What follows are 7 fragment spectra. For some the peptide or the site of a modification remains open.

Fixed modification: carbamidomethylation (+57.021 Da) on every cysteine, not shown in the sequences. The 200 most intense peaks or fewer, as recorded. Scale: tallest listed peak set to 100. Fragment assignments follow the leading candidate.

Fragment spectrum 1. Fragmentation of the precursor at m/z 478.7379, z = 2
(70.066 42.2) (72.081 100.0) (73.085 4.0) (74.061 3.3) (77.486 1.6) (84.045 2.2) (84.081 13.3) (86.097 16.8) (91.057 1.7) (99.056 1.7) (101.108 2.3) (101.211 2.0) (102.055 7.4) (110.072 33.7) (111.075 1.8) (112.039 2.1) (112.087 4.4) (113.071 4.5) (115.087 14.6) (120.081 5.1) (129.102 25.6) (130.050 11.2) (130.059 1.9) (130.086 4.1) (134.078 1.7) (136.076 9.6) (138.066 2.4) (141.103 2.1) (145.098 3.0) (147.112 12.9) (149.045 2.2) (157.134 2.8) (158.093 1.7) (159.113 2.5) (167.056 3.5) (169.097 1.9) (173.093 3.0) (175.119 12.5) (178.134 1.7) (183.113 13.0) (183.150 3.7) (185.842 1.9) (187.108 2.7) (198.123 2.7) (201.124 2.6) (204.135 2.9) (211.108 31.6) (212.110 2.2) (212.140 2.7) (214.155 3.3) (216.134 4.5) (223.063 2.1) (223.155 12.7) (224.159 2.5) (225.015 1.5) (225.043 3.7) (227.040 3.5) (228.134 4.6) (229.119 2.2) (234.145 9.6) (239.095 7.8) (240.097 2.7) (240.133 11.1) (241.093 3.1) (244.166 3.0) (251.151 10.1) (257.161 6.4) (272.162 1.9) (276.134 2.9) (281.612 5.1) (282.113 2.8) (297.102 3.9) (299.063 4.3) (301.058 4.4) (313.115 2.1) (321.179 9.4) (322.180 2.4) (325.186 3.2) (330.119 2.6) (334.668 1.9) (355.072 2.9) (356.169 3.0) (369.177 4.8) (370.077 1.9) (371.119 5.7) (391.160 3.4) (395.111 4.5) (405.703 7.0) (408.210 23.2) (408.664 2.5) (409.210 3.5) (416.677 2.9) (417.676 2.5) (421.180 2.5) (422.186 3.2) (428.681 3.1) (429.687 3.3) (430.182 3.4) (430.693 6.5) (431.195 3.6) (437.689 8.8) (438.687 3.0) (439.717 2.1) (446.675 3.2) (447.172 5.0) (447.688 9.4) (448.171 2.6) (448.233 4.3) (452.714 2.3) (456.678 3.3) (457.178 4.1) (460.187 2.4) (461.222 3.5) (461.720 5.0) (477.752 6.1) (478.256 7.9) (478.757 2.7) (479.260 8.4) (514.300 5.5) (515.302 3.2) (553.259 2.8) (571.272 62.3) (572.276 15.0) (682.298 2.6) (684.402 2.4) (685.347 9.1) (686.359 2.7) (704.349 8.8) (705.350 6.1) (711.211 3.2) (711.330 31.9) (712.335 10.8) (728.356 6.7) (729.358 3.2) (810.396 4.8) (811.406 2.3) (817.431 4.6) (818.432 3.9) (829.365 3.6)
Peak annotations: no ion series assigned
What it could be: no confident match

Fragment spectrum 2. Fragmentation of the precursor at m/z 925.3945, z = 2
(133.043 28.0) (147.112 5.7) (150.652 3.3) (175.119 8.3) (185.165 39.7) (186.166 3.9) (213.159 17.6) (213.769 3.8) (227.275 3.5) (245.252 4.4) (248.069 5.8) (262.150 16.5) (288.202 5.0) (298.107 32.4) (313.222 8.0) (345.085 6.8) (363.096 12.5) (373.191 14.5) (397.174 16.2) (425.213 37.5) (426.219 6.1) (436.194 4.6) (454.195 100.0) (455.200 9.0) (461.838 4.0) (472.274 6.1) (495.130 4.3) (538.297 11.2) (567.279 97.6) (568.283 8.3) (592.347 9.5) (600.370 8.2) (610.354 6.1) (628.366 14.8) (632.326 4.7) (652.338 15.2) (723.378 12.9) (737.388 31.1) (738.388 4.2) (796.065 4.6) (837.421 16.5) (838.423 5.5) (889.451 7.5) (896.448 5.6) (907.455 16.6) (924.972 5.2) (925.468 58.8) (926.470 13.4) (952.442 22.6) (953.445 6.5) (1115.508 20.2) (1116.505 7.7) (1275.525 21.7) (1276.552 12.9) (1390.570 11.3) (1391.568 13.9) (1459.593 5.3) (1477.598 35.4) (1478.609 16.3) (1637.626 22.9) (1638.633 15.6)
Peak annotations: 133.043 Imm-C(cam), 175.119 y1, 185.165 a2, 186.166 a2 M+1, 213.159 b2, 248.069 internal CS, 262.150 y2, 345.085 internal CSD-H2O, 363.096 internal CSD, 373.191 b3, 425.213 y3, 426.219 y3 M+1, 538.297 y4, 652.338 y5, 723.378 y6, 837.421 y7, 838.423 y7 M+1, 952.442 y8, 953.445 y8 M+1, 1115.508 y9, 1116.505 y9 M+1, 1390.570 y11, 1391.568 y11 M+1, 1459.593 y12-H2O, 1477.598 y12, 1478.609 y12 M+1, 1637.626 y13, 1638.633 y13 M+1
What it could be:
  VICSDCYDNANIYSR (confidence 0.99)

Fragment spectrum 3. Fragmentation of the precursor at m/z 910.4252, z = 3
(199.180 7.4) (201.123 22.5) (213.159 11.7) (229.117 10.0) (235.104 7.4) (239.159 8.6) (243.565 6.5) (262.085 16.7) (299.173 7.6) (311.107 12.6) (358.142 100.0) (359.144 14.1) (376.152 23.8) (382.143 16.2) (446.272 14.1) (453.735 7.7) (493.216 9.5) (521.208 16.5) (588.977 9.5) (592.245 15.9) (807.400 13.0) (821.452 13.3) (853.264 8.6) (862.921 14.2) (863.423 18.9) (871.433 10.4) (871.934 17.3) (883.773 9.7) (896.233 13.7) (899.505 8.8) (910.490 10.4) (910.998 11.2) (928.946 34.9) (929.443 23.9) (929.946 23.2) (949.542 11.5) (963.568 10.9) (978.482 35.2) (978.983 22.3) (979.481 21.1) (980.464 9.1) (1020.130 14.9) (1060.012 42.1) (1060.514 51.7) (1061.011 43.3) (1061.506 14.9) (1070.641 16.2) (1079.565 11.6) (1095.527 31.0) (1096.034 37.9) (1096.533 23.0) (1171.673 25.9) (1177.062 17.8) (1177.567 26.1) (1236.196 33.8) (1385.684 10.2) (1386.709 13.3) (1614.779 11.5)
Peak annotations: 201.123 a2, 229.117 b2, 235.104 internal YA, 311.107 internal M(ox)Y, 358.142 b3-H2O, 359.144 b3-H2O M+1, 376.152 b3, 382.143 internal M(ox)YA, 446.272 y4, 521.208 b4-H2O, 592.245 b5-H2O, 807.400 y13++, 821.452 y7, 862.921 y14-NH3++, 863.423 y14-NH3++ M+1, 871.433 y14++, 871.934 y14++ M+1, 928.946 y15++, 929.443 y15++ M+1, 929.946 y15++ M+2, 949.542 y8, 978.482 y16++, 978.983 y16++ M+1, 979.481 y16++ M+2, 1060.012 y17++, 1060.514 y17++ M+1, 1061.011 y17++ M+2, 1061.506 y17++ M+3, 1095.527 y18++, 1096.034 y18++ M+1, 1096.533 y18++ M+2, 1177.062 y19++, 1177.567 y19++ M+1, 1385.684 y11, 1386.709 y11 M+1
What it could be:
  EVM(ox)YAYVDQLDFCEKEFVSALR via the M+1 peak (confidence 0.99)

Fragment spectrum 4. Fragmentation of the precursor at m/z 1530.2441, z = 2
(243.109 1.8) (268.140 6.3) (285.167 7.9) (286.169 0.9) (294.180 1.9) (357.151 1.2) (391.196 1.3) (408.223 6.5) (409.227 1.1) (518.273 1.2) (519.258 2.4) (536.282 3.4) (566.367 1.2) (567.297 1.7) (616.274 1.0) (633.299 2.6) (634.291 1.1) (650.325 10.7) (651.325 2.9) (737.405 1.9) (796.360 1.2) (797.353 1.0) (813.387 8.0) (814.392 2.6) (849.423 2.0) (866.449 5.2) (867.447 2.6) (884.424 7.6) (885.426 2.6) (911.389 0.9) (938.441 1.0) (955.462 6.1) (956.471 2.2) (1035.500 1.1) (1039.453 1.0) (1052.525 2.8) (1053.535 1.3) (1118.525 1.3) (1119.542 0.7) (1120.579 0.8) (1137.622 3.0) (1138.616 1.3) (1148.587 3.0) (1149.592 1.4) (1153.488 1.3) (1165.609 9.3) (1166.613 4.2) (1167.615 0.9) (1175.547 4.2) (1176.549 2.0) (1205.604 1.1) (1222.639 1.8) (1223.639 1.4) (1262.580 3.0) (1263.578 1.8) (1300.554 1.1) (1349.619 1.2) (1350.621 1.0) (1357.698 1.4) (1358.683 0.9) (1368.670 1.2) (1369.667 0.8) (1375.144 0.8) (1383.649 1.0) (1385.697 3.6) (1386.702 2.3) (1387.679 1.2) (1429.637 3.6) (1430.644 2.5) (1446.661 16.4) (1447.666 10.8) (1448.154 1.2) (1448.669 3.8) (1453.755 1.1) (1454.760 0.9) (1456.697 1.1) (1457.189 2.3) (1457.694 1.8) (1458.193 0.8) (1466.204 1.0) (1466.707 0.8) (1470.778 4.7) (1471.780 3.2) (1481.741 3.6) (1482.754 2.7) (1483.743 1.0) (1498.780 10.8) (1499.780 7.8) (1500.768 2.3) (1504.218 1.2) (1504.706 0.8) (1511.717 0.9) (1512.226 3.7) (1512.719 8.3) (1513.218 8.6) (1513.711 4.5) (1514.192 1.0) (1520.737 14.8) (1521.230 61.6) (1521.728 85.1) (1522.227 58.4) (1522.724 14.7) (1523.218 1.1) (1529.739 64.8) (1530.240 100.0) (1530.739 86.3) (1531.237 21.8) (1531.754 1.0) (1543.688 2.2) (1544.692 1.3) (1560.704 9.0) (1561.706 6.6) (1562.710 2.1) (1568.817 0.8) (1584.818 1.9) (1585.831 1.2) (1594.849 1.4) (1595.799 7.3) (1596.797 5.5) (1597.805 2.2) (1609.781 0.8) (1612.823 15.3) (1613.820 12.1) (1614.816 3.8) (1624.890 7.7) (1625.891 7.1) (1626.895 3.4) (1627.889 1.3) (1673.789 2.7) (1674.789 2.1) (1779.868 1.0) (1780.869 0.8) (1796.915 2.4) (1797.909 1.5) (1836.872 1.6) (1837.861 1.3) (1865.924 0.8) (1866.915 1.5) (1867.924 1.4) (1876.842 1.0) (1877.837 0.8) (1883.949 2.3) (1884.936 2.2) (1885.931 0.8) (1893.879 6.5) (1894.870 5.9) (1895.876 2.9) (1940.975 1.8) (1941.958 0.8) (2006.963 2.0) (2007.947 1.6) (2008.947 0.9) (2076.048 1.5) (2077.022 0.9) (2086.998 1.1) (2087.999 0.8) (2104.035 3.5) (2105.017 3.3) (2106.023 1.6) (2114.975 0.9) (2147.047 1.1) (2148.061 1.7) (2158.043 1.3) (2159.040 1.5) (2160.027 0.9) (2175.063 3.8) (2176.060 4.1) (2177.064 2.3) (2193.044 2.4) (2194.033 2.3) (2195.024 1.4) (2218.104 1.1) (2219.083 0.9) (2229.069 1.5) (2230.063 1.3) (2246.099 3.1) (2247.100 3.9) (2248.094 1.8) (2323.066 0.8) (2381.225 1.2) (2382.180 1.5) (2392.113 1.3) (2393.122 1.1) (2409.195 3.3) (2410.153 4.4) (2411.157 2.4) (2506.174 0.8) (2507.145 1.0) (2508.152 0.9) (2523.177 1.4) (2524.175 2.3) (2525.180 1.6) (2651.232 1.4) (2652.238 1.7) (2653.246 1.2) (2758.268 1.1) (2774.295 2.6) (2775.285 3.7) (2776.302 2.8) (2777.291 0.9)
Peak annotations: no ion series assigned
What it could be: unknown

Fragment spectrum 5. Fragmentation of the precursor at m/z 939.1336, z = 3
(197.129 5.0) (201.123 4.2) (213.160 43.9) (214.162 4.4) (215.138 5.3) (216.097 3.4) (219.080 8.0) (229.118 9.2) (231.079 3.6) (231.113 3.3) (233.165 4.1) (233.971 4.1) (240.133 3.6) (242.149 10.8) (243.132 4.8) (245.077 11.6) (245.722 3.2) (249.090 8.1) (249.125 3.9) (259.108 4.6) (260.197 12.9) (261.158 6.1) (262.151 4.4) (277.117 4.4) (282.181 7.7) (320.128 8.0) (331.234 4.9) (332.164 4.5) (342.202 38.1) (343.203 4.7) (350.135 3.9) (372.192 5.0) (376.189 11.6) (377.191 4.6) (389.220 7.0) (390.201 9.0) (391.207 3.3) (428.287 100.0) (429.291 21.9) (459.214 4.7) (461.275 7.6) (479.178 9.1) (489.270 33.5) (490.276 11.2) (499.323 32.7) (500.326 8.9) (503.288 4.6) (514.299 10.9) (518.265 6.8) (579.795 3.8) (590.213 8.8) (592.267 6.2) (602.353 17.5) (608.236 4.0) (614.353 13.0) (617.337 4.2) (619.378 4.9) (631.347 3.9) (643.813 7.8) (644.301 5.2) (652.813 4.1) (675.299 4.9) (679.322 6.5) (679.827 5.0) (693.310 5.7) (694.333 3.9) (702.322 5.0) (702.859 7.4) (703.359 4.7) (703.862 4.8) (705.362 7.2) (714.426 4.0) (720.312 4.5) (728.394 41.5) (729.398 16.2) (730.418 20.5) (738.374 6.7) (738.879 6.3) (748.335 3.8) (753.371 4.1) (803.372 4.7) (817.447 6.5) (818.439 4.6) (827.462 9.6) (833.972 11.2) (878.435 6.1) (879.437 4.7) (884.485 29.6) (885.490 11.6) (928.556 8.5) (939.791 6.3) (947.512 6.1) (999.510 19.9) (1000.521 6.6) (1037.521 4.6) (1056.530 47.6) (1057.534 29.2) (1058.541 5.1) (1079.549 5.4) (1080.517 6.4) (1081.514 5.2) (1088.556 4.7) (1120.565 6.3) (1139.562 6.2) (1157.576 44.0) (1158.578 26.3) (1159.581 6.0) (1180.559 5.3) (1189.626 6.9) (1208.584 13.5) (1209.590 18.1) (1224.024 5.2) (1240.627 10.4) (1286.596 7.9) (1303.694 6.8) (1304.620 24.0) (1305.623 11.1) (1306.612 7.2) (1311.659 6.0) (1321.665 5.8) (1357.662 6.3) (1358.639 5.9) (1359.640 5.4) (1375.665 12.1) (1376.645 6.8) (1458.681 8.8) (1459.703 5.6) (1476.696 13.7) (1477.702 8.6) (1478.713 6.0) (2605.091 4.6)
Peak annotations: no ion series assigned
What it could be: unassigned

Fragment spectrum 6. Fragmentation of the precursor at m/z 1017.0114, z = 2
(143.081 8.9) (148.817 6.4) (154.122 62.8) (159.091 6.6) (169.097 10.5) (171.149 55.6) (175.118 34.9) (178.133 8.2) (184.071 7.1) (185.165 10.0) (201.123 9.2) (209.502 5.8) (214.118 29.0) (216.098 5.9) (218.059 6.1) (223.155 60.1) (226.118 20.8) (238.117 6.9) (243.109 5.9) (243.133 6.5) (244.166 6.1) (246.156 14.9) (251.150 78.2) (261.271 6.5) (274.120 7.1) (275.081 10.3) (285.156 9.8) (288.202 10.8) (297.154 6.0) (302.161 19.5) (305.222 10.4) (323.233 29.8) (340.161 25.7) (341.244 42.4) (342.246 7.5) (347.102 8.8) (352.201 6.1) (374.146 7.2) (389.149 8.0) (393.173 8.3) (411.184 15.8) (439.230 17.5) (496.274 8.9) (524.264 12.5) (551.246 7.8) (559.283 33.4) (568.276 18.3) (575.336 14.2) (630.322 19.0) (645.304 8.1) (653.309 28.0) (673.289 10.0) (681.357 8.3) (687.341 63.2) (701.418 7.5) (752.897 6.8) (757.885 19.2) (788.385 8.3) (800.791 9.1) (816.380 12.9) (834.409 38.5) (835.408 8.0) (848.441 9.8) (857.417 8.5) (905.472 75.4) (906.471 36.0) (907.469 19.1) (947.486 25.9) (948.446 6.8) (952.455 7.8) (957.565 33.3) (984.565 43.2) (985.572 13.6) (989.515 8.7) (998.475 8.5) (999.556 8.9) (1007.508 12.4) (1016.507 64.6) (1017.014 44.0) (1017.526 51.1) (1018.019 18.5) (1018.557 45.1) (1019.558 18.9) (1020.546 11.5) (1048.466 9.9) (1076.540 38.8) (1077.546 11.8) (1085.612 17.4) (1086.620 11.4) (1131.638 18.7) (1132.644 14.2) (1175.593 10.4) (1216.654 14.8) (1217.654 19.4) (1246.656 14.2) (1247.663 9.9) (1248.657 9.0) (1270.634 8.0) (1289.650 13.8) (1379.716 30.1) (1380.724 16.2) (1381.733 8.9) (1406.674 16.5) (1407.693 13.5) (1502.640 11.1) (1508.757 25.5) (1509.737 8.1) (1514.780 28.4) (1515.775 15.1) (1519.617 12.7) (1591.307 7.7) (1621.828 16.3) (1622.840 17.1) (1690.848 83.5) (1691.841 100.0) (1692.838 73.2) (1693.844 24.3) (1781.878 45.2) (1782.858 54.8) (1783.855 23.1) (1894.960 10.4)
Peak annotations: 159.091 Imm-W, 175.118 y1, 223.155 a2, 251.150 b2, 393.173 b3-H2O, 411.184 b3, 496.274 a4, 524.264 b4, 653.309 b5, 681.357 y11-H2O++, 788.385 a6, 816.380 b6, 984.565 y8, 985.572 y8 M+1, 1007.508 prec-H2O++, 1016.507 prec++, 1017.014 prec++ M+1, 1017.526 prec++ M+2, 1018.019 prec++ M+3, 1048.466 b8, 1085.612 y9, 1086.620 y9 M+1, 1216.654 y10, 1217.654 y10 M+1, 1379.716 y11, 1380.724 y11 M+1, 1381.733 y11 M+2, 1508.757 y12, 1509.737 y12 M+1, 1621.828 y13, 1622.840 y13 M+1, 1781.878 y14, 1782.858 y14 M+1, 1783.855 y14 M+2, 1894.960 y15
What it could be:
  HLCLEYMTPWLSNLVR via the M+1 peak (confidence 0.99)

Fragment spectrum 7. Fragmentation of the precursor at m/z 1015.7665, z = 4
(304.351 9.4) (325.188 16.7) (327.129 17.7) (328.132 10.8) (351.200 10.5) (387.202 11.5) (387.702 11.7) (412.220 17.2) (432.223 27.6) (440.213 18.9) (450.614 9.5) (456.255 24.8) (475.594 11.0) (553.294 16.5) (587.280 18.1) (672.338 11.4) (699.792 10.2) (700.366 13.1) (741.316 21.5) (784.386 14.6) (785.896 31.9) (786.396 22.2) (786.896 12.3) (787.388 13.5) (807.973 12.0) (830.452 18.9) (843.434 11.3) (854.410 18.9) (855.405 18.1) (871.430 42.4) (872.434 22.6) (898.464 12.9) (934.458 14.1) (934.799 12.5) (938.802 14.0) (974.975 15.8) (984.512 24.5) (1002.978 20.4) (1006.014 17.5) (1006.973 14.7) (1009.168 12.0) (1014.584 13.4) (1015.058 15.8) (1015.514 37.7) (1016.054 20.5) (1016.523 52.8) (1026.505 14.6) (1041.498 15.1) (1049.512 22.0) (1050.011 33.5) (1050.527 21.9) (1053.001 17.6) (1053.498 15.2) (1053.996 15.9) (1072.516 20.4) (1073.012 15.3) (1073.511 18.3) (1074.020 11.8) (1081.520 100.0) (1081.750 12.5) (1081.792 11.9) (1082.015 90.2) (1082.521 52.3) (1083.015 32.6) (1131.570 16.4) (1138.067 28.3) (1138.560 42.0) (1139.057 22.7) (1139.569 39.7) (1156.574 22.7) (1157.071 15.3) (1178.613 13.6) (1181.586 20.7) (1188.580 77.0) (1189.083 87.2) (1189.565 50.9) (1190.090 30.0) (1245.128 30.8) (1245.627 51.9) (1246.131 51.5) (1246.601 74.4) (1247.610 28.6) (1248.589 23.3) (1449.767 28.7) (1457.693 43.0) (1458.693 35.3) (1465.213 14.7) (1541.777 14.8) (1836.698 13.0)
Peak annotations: no ion series assigned
What it could be: unassigned

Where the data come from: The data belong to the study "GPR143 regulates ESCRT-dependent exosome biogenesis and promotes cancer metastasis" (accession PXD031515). Species: Homo sapiens. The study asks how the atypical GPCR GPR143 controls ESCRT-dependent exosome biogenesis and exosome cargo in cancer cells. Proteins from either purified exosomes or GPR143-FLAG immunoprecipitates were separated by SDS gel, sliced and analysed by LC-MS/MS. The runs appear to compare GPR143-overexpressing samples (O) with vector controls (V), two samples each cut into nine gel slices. The spectra were recorded on Q Exactive.